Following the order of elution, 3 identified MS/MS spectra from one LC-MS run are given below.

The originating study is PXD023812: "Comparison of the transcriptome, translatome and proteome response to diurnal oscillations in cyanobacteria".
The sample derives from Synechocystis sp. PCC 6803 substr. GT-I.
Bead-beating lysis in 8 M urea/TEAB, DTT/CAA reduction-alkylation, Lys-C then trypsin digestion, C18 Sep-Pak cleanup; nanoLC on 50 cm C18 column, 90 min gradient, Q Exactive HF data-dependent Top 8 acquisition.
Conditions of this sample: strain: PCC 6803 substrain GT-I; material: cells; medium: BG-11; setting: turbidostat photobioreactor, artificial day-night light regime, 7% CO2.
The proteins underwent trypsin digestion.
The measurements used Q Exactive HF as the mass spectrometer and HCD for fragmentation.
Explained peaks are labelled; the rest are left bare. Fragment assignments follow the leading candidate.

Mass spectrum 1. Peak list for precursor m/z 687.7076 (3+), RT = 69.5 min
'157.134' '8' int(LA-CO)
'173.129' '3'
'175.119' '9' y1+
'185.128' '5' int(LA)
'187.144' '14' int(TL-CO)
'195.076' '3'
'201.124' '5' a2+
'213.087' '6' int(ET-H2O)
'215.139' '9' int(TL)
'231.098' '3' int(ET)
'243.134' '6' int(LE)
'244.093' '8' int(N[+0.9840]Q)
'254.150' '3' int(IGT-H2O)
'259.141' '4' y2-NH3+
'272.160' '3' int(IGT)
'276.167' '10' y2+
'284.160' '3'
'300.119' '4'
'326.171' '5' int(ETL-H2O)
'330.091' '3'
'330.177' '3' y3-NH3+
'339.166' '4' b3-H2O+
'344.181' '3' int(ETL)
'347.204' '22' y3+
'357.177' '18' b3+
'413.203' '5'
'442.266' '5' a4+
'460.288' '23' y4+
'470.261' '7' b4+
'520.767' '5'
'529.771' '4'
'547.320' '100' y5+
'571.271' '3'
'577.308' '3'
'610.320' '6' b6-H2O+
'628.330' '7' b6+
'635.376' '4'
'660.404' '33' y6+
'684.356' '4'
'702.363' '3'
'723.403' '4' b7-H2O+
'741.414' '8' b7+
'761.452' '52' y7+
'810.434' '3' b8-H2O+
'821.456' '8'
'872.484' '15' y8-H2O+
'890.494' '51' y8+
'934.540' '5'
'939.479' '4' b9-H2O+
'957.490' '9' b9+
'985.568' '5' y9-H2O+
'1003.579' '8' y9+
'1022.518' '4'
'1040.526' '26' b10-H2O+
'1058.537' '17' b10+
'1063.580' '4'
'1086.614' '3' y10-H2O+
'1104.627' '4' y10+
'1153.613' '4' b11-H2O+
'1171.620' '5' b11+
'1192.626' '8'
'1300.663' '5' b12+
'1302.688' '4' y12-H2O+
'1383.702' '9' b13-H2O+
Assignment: LN[+0.9840]QIGTLSETLETISLATR [highly likely]; else LNQ[+0.9840]IGTLSETLETISLATR [less likely]
Measured neutral mass: 2060.101 Da

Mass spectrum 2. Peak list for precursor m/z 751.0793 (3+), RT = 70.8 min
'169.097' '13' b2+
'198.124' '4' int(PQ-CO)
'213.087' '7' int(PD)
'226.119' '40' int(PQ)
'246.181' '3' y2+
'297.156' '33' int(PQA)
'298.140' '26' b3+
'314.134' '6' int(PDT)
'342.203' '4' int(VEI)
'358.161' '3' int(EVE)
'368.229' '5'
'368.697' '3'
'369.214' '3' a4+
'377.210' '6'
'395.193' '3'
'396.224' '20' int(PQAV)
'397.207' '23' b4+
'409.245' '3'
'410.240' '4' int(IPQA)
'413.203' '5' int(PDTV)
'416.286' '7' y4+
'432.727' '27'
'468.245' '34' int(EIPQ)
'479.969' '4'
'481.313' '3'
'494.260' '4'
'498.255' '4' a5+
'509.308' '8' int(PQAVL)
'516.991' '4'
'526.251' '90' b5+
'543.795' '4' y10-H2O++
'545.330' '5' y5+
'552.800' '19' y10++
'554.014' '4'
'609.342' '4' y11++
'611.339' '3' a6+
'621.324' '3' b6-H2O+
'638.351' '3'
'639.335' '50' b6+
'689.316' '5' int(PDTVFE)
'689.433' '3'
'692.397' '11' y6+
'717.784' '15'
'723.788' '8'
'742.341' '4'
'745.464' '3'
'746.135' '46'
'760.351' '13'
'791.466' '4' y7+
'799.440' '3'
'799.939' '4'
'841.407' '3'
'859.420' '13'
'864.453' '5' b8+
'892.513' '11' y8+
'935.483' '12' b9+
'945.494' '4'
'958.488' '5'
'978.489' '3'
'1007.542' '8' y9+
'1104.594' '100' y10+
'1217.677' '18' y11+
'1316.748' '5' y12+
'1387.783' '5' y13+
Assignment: [+26.0157]-AAEVEIPQAVLPDTVFEAVVK [highly likely]
Measured neutral mass: 2250.216 Da

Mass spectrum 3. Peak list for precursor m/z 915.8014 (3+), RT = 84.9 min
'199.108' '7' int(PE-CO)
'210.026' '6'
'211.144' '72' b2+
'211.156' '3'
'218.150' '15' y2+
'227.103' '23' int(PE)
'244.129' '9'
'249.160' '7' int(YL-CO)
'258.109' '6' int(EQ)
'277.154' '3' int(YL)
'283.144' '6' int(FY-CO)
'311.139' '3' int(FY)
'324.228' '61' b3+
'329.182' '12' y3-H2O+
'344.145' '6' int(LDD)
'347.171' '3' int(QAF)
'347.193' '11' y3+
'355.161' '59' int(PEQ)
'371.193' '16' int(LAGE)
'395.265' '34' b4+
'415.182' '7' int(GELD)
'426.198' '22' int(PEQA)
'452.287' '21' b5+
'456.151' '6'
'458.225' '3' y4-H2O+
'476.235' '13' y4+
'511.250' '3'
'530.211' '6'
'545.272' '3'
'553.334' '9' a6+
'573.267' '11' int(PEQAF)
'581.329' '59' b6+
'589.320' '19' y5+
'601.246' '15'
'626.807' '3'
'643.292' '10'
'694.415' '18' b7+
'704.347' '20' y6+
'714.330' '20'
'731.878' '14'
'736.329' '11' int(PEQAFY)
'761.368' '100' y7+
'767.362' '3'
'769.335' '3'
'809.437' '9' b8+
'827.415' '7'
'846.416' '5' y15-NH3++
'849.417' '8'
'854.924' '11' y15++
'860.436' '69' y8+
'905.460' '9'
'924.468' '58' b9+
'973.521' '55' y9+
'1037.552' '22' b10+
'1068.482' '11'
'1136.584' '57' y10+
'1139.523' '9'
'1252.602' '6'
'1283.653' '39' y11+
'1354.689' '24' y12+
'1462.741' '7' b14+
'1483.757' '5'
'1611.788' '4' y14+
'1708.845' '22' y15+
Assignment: [+26.0157]-AILAGELDDLPEQAFYLVGDIEEAK [highly likely]
Measured neutral mass: 2744.382 Da